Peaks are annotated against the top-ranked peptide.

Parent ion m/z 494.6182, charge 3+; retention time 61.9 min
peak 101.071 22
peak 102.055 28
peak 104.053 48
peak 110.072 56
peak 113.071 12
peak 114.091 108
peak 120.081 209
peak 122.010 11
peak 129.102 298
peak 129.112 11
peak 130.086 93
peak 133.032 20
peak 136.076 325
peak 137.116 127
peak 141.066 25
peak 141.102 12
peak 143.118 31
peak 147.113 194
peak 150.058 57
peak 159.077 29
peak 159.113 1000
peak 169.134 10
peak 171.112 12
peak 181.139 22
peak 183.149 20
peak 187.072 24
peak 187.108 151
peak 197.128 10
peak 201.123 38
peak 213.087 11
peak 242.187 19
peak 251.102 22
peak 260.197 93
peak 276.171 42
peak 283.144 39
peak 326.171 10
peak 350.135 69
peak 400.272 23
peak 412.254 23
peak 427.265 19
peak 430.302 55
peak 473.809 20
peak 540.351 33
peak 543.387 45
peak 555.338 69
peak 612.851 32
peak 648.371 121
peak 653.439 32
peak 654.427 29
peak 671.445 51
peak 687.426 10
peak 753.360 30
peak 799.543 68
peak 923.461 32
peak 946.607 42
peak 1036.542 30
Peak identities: 101.071 imm Q | 120.081 imm F | 129.102 y1-H2O | 130.086 y1-NH3 | 136.076 imm Y | 143.118 internal VA-CO | 147.113 y1 | 159.077 internal AD-CO | 159.113 a2 | 171.112 internal VA | 187.072 internal AD | 187.108 b2 | 242.187 y2-H2O | 260.197 y2 | 276.171 internal FK | 350.135 internal ADY | 400.272 y7++ | 412.254 internal QIGI | 427.265 internal KQIG | 430.302 y4 | 473.809 y8++ | 543.387 y5 | 555.338 y9++ | 612.851 y10++ | 648.371 y11++ | 671.445 y6 | 799.543 y7 | 946.607 y8
Rank 1: SVADYFKQIGIIK
ID confidence: very high
Elemental formula: C70H112N16O19
Monoisotopic mass: 1480.8290 Da
Mass error: +2.6 ppm
Bonds covered: 10 of 12
Stretches of unproven order: S1-V2, G10-I11

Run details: The sample is from Homo sapiens. The sample: strain: MCF-7; material: cell lysate; method: SILAC, Q Exactive; silac pair: MCF-7 vs MCF-7 control. MS2 fragmentation method: HCD.